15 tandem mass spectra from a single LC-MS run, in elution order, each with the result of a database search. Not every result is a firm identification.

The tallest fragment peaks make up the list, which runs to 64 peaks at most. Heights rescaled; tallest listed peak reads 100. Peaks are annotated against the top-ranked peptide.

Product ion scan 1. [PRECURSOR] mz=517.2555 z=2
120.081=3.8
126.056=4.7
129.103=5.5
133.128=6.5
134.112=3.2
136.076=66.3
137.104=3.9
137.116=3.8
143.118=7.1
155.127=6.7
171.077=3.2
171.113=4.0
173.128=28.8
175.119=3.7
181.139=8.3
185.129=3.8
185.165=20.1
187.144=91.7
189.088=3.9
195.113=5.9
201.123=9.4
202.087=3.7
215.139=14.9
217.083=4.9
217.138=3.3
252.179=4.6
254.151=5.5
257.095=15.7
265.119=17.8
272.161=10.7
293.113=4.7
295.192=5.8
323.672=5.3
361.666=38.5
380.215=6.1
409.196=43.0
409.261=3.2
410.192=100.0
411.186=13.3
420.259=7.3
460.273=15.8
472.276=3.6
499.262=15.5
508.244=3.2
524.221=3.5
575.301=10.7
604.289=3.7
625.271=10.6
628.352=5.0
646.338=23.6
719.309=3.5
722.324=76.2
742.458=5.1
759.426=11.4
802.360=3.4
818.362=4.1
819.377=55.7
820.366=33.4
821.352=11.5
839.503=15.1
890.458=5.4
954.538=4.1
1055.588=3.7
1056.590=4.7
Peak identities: [(181.139, "y1 +R[+6.0201]"), (409.196, "y2 +C[+125.0477]"), (524.221, "y3 +D"), (625.271, "y4 +T"), (722.324, "y5 +P"), (361.666, "y5^2"), (819.377, "y6 +P"), (410.192, "y6^2"), (215.139, "b2 +TL"), (187.144, "a2"), (189.088, "int TD-CO"), (195.113, "int PP"), (217.083, "int TD"), (411.186, "int PPTD")]
Candidates:
#1 TLPPTDC[+125.0477]R[+6.0201]: 85%

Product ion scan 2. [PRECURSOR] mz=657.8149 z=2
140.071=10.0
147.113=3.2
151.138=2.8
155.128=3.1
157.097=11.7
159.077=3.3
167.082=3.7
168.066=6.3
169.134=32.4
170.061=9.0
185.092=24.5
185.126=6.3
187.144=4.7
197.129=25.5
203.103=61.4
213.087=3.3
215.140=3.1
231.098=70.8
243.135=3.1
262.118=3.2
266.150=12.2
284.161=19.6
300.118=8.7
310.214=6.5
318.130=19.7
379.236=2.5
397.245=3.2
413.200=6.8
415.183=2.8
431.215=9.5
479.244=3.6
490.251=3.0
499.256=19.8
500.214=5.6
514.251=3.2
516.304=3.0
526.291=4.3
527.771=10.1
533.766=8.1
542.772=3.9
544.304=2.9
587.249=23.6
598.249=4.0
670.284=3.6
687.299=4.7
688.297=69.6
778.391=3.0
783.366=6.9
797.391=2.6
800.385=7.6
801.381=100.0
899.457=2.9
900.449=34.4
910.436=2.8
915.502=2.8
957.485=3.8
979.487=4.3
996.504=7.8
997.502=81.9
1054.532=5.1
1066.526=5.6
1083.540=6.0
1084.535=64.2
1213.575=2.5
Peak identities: [(185.126, "y1 +R[+10.0083]"), (500.214, "y3 +SC[+125.0477]"), (587.249, "y4 +S"), (688.297, "y5 +T"), (801.381, "y6 +L"), (900.449, "y7 +V"), (997.502, "y8 +P"), (499.256, "y8^2"), (1084.535, "y9 +S"), (542.772, "y9^2"), (1213.575, "y10 +E"), (231.098, "b2 +TE"), (318.130, "b3 +S"), (415.183, "b4 +P"), (514.251, "b5 +V"), (670.284, "y5-H2O"), (783.366, "y6-H2O"), (979.487, "y8-H2O"), (490.251, "y8-H2O^2"), (1066.526, "y9-H2O"), (533.766, "y9-H2O^2"), (213.087, "b2-H2O"), (300.118, "b3-H2O"), (203.103, "a2"), (157.097, "int SP-CO"), (167.082, "int SP-H2O"), (169.134, "int PV-CO"), (185.092, "int SP"), (187.144, "int LT-CO"), (197.129, "int PV"), (215.140, "int LT"), (266.150, "int SPV-H2O"), (284.161, "int SPV"), (310.214, "int PVL"), (397.245, "int SPVL"), (413.200, "int ESPV")]
Candidates:
#1 TESPVLTSSC[+125.0477]R[+10.0083]: 90%

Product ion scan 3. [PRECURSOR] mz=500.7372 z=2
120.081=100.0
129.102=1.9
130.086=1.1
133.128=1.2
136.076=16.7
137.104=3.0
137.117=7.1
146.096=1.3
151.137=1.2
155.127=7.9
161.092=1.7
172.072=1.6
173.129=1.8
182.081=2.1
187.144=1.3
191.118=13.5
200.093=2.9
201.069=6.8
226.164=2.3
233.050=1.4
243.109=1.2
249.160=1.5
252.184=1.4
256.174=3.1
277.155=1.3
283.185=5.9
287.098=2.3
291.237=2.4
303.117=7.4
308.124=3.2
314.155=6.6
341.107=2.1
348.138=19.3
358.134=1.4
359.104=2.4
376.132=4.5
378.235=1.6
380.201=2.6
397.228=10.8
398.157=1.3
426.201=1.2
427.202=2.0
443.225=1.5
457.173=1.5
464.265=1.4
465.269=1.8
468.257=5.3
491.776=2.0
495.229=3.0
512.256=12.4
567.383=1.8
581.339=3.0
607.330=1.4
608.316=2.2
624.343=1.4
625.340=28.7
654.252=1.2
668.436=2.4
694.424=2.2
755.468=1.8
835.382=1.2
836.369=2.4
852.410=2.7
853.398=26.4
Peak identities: [(155.127, "y1 +K[+8.0142]"), (226.164, "y2 +A"), (283.185, "y3 +G"), (397.228, "y4 +N"), (512.256, "y5 +D"), (625.340, "y6 +L"), (853.398, "y7 +C[+125.0477]"), (427.202, "y7^2"), (376.132, "b2 +FC[+125.0477]"), (137.117, "y1-H2O"), (380.201, "y4-NH3"), (495.229, "y5-NH3"), (607.330, "y6-H2O"), (608.316, "y6-NH3"), (835.382, "y7-H2O"), (836.369, "y7-NH3"), (348.138, "a2"), (172.072, "int NG"), (243.109, "int NGA"), (287.098, "int DNG"), (358.134, "int DNGA"), (457.173, "int C[+125.0477]LD"), (120.081, "imm F")]
Candidates:
#1 FC[+125.0477]LDNGAK[+8.0142]: 90%

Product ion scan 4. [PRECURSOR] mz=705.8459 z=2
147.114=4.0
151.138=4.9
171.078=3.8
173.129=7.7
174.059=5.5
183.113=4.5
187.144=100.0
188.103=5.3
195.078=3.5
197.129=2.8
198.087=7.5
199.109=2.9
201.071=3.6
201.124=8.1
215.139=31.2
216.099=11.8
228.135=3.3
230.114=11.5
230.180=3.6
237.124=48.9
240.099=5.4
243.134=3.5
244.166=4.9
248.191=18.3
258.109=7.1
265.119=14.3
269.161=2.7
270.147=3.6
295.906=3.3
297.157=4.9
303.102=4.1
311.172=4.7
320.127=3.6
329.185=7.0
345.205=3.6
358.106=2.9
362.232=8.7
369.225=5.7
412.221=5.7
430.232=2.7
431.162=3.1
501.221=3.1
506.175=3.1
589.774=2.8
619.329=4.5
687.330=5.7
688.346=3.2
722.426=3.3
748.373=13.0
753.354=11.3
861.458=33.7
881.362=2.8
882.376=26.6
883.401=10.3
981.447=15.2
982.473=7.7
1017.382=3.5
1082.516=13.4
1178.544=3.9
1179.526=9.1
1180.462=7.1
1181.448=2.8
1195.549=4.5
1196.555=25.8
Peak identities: [(151.138, "y1 +K[+4.0251]"), (248.191, "y2 +P"), (362.232, "y3 +N"), (753.354, "y5 +C[+125.0477]Y"), (1082.516, "y8 +TVE"), (1196.555, "y9 +N"), (215.139, "b2 +TL"), (329.185, "b3 +N"), (430.232, "b4 +T"), (230.180, "y2-H2O"), (345.205, "y3-NH3"), (1178.544, "y9-H2O"), (1179.526, "y9-NH3"), (589.774, "y9-H2O^2"), (197.129, "b2-H2O"), (311.172, "b3-H2O"), (412.221, "b4-H2O"), (187.144, "a2"), (173.129, "int TV-CO"), (183.113, "int TV-H2O"), (188.103, "int NT-CO"), (198.087, "int NT-H2O"), (201.124, "int TV"), (216.099, "int NT"), (228.135, "int LN"), (358.106, "int EC[+125.0477]"), (506.175, "int C[+125.0477]YN")]
Candidates:
#1 TLNTVEC[+125.0477]YNPK[+4.0251]: 90%

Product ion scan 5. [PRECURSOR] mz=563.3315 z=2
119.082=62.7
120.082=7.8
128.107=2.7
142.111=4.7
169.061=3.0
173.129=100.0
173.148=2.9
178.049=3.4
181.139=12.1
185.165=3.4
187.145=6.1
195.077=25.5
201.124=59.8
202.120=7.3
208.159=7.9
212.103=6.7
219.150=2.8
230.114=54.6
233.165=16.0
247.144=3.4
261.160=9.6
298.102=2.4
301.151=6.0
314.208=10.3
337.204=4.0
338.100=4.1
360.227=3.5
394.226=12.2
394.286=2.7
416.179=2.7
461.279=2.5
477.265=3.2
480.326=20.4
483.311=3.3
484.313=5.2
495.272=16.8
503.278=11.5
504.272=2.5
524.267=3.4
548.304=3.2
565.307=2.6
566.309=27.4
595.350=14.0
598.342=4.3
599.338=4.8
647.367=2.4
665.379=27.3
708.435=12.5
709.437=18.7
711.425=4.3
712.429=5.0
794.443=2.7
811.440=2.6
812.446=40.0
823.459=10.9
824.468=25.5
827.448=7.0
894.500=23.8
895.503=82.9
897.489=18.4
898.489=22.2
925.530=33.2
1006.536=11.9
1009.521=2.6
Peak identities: [(208.159, "y2 +GK(+4)"), (337.204, "y3 +E"), (394.226, "y4 +G"), (495.272, "y5 +T"), (566.309, "y6 +A"), (665.379, "y7 +V"), (812.446, "y8 +F"), (925.530, "y9 +I"), (201.124, "b2 +TV"), (314.208, "b3 +I"), (461.279, "b4 +F"), (477.265, "y5-H2O"), (548.304, "y6-H2O"), (647.367, "y7-H2O"), (173.129, "a2"), (212.103, "int ATG-H2O"), (230.114, "int ATG"), (360.227, "int VIF"), (120.082, "imm F")]
Candidates:
#1 TVIFVATGEGK(+4): 90%
Error: +9.3 ppm

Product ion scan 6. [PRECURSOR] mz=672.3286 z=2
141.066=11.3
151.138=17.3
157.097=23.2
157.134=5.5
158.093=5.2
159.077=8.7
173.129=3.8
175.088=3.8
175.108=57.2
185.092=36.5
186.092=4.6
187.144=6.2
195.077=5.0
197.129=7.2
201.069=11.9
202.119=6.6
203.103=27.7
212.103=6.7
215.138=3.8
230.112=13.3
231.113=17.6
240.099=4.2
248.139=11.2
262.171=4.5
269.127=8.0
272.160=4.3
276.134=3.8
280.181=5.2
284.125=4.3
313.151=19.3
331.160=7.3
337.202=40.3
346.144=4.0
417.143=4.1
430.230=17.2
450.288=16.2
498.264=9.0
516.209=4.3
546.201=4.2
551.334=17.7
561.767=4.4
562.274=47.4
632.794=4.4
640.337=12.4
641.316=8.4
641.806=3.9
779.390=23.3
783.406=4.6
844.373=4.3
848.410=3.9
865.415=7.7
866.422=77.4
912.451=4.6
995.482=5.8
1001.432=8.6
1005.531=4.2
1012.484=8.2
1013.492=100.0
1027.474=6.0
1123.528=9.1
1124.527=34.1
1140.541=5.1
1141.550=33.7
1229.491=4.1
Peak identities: [(151.138, "y1 +K[+4.0251]"), (280.181, "y2 +E"), (337.202, "y3 +G"), (450.288, "y4 +L"), (551.334, "y5 +T"), (779.390, "y6 +C[+125.0477]"), (866.422, "y7 +S"), (1013.492, "y8 +F"), (1141.550, "y9 +Q"), (203.103, "b2 +TT"), (331.160, "b3 +Q"), (262.171, "y2-H2O"), (848.410, "y7-H2O"), (995.482, "y8-H2O"), (1124.527, "y9-NH3"), (562.274, "y9-H2O^2"), (185.092, "b2-H2O"), (313.151, "b3-H2O"), (175.108, "a2"), (187.144, "int TL-CO"), (197.129, "int TL-H2O"), (202.119, "int TQ-CO"), (212.103, "int TQ-H2O"), (215.138, "int TL"), (230.112, "int TQ"), (248.139, "int QF-CO"), (272.160, "int TLG"), (276.134, "int QF"), (417.143, "int SC[+125.0477]T")]
Candidates:
#1 TTQFSC[+125.0477]TLGEK[+4.0251]: 90%

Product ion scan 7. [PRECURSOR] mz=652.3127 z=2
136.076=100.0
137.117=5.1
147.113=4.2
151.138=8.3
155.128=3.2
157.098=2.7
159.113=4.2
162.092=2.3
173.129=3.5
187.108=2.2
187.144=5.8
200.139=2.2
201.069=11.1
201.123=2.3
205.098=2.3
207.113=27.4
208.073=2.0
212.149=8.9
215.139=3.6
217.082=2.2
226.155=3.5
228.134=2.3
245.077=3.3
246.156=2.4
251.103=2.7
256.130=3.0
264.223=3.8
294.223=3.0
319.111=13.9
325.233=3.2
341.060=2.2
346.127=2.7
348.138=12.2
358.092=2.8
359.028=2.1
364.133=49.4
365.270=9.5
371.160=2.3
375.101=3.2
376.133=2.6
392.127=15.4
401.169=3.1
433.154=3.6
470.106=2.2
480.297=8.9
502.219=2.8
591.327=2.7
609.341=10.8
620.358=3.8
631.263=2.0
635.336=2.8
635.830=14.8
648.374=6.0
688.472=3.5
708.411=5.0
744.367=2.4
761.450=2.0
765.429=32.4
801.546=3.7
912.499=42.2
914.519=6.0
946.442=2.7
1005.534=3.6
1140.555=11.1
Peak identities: [(151.138, "y1 +K[+4.0251]"), (264.223, "y2 +L"), (365.270, "y3 +T"), (480.297, "y4 +D"), (609.341, "y5 +E"), (708.411, "y6 +V"), (765.429, "y7 +G"), (912.499, "y8 +F"), (1140.555, "y9 +C[+125.0477]"), (392.127, "b2 +YC[+125.0477]"), (591.327, "y5-H2O"), (364.133, "a2"), (157.098, "int GV"), (187.144, "int TL-CO"), (205.098, "int FG"), (215.139, "int TL"), (217.082, "int DT"), (245.077, "int ED"), (346.127, "int EDT"), (348.138, "int C[+125.0477]F-CO"), (376.133, "int C[+125.0477]F"), (401.169, "int GVED"), (433.154, "int C[+125.0477]FG"), (136.076, "imm Y")]
Candidates:
#1 YC[+125.0477]FGVEDTLK[+4.0251]: 90%

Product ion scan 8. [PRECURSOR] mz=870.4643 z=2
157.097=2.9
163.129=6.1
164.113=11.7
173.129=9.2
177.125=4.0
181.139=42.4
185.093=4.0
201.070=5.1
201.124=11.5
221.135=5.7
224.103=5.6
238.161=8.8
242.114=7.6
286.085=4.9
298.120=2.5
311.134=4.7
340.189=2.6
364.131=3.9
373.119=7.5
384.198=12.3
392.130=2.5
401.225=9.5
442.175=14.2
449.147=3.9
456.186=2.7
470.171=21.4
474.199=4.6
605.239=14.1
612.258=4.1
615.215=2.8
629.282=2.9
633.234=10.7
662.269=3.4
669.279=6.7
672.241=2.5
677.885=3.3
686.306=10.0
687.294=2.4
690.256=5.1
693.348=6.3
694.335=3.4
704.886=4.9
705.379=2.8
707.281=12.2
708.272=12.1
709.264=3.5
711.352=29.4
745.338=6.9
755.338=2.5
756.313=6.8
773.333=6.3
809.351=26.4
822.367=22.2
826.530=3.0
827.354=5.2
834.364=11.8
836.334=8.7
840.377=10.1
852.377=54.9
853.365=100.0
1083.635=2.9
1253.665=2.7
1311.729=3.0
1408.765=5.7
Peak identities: [(1083.635, "y11"), (1311.729, "y12 +C[+125.0477]"), (1408.765, "y13 +P"), (704.886, "y13^2"), (201.124, "b2 +TV"), (173.129, "a2")]
Candidates:
#1 TVMPC[+125.0477]GTVVTTVTAVK[+8.0142]: 25%

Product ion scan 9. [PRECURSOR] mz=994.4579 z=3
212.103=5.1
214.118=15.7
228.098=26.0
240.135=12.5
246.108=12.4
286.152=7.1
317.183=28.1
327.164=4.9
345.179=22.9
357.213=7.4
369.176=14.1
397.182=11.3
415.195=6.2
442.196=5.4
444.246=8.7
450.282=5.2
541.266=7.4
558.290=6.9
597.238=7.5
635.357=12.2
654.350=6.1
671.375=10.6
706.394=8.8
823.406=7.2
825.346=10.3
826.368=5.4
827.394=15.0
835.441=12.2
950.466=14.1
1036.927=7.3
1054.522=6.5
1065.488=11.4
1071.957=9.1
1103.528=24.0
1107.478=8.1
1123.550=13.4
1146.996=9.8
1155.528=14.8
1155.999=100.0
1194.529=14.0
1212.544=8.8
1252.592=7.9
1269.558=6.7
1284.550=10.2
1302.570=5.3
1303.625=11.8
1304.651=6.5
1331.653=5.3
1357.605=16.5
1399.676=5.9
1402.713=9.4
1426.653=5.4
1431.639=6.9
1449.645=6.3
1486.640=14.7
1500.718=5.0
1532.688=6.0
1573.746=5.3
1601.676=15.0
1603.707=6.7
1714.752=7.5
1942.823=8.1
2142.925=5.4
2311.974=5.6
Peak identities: [(450.282, "y3 +K[+8.0142]ER[+10.0083]"), (635.357, "y5 +GQ"), (706.394, "y6 +A"), (835.441, "y7 +E"), (950.466, "y8 +D"), (1065.488, "y9 +D"), (1194.529, "y10 +E"), (1357.605, "y11 +Y"), (1486.640, "y12 +E"), (1601.676, "y13 +D"), (1714.752, "y14 +L"), (1942.823, "y15 +C[+125.0477]"), (2142.925, "y17 +AE"), (1071.957, "y17^2"), (1107.478, "y18^2 +A"), (1155.999, "y19^2 +P"), (1212.544, "y20^2 +I"), (1269.558, "y21^2 +N"), (246.108, "b3 +STG"), (345.179, "b4 +V"), (444.246, "b5 +V"), (558.290, "b6 +N"), (671.375, "b7 +I"), (1146.996, "y19-H2O^2"), (228.098, "b3-H2O"), (327.164, "b4-H2O"), (541.266, "b6-NH3"), (654.350, "b7-NH3"), (317.183, "a4"), (214.118, "int VN"), (240.135, "int PAA"), (357.213, "int TGVV"), (369.176, "int PAAE"), (597.238, "int PAAEC[+125.0477]")]
Candidates:
#1 STGVVNIPAAEC[+125.0477]LDEYEDDEAGQK[+8.0142]ER[+10.0083]: 90%

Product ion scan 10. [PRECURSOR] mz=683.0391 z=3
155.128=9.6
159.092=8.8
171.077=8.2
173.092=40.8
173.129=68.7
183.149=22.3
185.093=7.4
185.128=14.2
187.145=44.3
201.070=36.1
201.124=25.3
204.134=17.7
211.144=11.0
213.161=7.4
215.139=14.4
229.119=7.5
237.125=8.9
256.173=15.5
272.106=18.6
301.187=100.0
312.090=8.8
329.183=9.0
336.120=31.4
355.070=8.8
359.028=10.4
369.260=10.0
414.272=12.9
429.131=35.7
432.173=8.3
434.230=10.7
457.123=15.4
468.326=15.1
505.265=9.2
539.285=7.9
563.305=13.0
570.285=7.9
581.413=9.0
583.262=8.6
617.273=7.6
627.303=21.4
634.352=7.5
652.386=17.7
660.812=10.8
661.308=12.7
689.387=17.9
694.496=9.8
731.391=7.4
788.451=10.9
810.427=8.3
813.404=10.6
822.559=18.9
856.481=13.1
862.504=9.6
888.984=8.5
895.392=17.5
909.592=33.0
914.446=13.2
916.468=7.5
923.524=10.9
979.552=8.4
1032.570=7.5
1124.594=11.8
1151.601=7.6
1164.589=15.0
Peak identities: [(570.285, "y5"), (627.303, "y6 +G"), (813.404, "y8 +SV"), (914.446, "y9 +T"), (1124.594, "y11 +PL"), (173.092, "b2 +TA"), (810.427, "b9"), (923.524, "b10 +L"), (563.305, "y6-CH4SO"), (505.265, "y10-H2O^2")]
Candidates:
#1 TAVPPGLSSLPLTSVGNTGM(ox)K(+4): 70%

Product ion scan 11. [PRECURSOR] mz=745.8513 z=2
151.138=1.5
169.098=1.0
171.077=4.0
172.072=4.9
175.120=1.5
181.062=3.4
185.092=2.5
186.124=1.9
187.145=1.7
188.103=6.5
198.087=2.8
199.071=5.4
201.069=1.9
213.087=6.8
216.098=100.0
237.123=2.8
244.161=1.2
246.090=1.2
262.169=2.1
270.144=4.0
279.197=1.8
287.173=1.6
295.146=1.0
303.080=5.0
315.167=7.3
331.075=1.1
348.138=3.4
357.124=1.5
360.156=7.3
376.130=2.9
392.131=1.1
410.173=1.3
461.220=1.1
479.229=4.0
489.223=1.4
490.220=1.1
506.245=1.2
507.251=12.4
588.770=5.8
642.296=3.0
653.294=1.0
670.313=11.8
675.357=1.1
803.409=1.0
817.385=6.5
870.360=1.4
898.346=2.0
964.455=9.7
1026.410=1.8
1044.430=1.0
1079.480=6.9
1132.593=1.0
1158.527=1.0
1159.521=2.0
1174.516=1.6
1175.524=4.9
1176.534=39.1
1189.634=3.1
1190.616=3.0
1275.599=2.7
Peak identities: [(151.138, "y1 +K[+4.0251]"), (279.197, "y2 +Q"), (507.251, "y3 +C[+125.0477]"), (670.313, "y4 +Y"), (817.385, "y5 +F"), (964.455, "y6 +F"), (1079.480, "y7 +D"), (1176.534, "y8 +P"), (588.770, "y8^2"), (1275.599, "y9 +V"), (216.098, "b2 +TN"), (315.167, "b3 +V"), (262.169, "y2-NH3"), (653.294, "y4-NH3"), (1158.527, "y8-H2O"), (198.087, "b2-H2O"), (199.071, "b2-NH3"), (188.103, "a2"), (287.173, "a3"), (185.092, "int PD-CO"), (213.087, "int PD"), (295.146, "int FF"), (357.124, "int C[+125.0477]Q"), (360.156, "int PDF"), (392.131, "int YC[+125.0477]"), (410.173, "int DFF"), (898.346, "int PDFFYC[+125.0477]")]
Candidates:
#1 TNVPDFFYC[+125.0477]QK[+4.0251]: 90%

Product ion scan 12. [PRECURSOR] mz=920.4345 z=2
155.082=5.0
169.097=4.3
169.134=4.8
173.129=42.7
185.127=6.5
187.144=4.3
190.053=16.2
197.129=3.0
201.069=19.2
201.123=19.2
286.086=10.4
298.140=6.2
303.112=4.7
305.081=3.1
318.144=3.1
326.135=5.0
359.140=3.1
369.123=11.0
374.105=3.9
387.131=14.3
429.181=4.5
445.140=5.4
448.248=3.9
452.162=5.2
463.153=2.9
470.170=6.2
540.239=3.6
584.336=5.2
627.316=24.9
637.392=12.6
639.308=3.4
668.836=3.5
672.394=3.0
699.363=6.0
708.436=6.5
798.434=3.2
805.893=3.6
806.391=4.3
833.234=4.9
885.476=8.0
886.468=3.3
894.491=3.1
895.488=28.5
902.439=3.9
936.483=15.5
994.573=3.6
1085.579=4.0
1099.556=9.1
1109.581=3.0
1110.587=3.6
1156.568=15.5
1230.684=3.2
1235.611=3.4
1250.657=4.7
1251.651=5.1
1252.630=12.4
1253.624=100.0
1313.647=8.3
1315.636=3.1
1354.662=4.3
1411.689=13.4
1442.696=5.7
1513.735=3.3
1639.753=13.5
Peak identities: [(185.127, "y1 +R[+10.0083]"), (637.392, "y5"), (708.436, "y6 +A"), (936.483, "y7 +C[+125.0477]"), (1099.556, "y8 +Y"), (1156.568, "y9 +G"), (1253.624, "y10 +P"), (627.316, "y10^2"), (1354.662, "y11 +T"), (1411.689, "y12 +G"), (1639.753, "y13 +C[+125.0477]"), (201.123, "b2 +TV"), (429.181, "b3 +C[+125.0477]"), (1235.611, "y10-H2O"), (668.836, "y11-H2O^2"), (173.129, "a2"), (155.082, "int PG"), (169.097, "int AP"), (286.086, "int C[+125.0477]G"), (298.140, "int APE"), (318.144, "int PGY"), (369.123, "int C[+125.0477]GT-H2O"), (387.131, "int C[+125.0477]GT")]
Candidates:
#1 TVC[+125.0477]GTPGYC[+125.0477]APEILR[+10.0083]: 90%

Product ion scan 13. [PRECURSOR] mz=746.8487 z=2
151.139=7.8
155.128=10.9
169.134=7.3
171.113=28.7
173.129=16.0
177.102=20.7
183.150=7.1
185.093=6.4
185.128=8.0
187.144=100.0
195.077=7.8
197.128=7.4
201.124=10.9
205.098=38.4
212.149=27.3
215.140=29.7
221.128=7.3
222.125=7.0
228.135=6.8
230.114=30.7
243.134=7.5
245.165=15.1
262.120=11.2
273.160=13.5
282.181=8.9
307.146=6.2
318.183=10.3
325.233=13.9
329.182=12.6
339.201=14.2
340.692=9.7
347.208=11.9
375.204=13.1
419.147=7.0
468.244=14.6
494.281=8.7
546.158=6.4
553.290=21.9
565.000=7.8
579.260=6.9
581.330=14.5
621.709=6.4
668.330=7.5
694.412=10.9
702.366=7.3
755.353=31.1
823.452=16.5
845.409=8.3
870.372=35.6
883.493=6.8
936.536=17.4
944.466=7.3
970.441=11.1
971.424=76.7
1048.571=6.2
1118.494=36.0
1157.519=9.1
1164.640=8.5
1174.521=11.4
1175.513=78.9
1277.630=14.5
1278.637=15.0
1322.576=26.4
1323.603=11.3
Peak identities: [(155.128, "y1 +K[+8.0142]"), (212.149, "y2 +G"), (325.233, "y3 +I"), (553.290, "y4 +C[+125.0477]"), (755.353, "y6 +SD"), (870.372, "y7 +D"), (971.424, "y8 +T"), (1118.494, "y9 +F"), (1175.513, "y10 +G"), (1322.576, "y11 +F"), (171.113, "b2 +GI"), (318.183, "b3 +F"), (375.204, "b4 +G"), (579.260, "y10-H2O^2"), (347.208, "a4")]
Candidates:
#1 GIFGFTDSDC[+125.0477]IGK[+8.0142]: 90%

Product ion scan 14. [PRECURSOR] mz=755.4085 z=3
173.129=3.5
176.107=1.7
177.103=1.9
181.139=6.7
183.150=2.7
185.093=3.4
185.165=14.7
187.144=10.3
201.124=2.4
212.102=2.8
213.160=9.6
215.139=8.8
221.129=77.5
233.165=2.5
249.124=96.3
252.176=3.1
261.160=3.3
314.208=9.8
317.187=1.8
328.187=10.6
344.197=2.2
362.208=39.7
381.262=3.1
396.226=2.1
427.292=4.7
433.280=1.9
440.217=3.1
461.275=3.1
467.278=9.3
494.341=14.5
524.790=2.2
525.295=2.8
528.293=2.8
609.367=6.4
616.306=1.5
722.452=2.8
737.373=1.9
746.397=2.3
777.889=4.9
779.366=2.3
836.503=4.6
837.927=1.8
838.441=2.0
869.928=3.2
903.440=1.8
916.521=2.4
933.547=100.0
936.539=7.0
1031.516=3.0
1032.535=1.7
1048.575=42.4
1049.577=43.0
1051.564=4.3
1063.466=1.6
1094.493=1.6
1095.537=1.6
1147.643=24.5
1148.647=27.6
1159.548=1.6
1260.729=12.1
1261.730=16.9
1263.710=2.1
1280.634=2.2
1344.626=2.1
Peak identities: [(181.139, "y1 +R(+6)"), (252.176, "y2 +A"), (528.293, "y4 +FE"), (903.440, "y7 +DM(ox)I"), (1159.548, "y9 +QQ"), (1344.626, "y11 +GQ"), (777.889, "y13^2 +PL"), (869.928, "y15^2 +PS"), (215.139, "b2 +TI"), (314.208, "b3 +V"), (427.292, "b4 +L"), (1280.634, "y11-CH4SO"), (837.927, "y15-CH4SO^2"), (187.144, "a2")]
Candidates:
#1 TIVLVPSPLGQQQDM(ox)IFEAR(+6): 90%
Error: +2.6 ppm

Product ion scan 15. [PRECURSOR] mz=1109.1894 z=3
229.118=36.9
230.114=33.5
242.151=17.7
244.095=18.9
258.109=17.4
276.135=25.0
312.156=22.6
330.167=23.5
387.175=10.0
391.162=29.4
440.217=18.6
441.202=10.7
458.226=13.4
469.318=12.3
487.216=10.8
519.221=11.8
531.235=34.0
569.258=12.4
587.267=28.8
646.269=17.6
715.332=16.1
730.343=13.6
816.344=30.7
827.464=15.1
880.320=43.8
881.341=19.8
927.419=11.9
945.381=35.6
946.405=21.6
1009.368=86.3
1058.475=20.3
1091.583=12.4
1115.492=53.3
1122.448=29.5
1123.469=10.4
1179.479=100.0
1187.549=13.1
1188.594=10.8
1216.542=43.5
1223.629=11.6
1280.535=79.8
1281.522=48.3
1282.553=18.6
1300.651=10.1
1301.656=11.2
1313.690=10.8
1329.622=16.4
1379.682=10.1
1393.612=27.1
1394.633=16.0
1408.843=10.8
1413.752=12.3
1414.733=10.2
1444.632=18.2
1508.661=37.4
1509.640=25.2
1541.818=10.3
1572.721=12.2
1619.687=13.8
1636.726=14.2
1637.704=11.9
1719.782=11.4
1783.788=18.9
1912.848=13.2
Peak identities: [(531.235, "y3 +QC[+125.0477]R"), (646.269, "y4 +D"), (880.320, "y6 +SM[+15.9949]"), (1009.368, "y7 +E"), (1122.448, "y8 +I"), (1179.479, "y9 +G"), (1280.535, "y10 +T"), (1393.612, "y11 +L"), (1508.661, "y12 +D"), (1636.726, "y13 +Q"), (1783.788, "y14 +F"), (229.118, "b2 +DL"), (330.167, "b3 +T"), (458.226, "b4 +Q"), (587.267, "b5 +E"), (715.332, "b6 +Q"), (1187.549, "b9 +TEK[+114.0429]"), (1300.651, "b10 +L"), (945.381, "y7-CH4SO"), (1329.622, "y11-CH4SO"), (1444.632, "y12-CH4SO"), (1619.687, "y13-NH3"), (312.156, "b3-H2O"), (440.217, "b4-H2O"), (441.202, "b4-NH3"), (569.258, "b5-H2O"), (927.419, "b8-H2O"), (230.114, "int TQ"), (242.151, "int LQ"), (244.095, "int QD"), (258.109, "int QE"), (276.135, "int QF"), (391.162, "int FQD"), (469.318, "int K[+114.0429]LL"), (487.216, "int TQEQ"), (519.221, "int QFQD"), (1301.656, "b10 isotope")]
Candidates:
#1 DLTQEQTEK[+114.0429]LLQFQDLTGIESM[+15.9949]DQC[+125.0477]R with an M+1 precursor: 90%

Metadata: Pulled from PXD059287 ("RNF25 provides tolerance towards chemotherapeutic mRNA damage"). The sample comes from Homo sapiens. Sample details: strain: HAP1; material: cells; dose: 5 µM; time: 4 hours; extract: diGly (ubiquitin remnant) peptide enrichment. Digestion enzyme: trypsin. The peptide ions were fragmented by HCD; the mass spectrometer was Q Exactive Plus.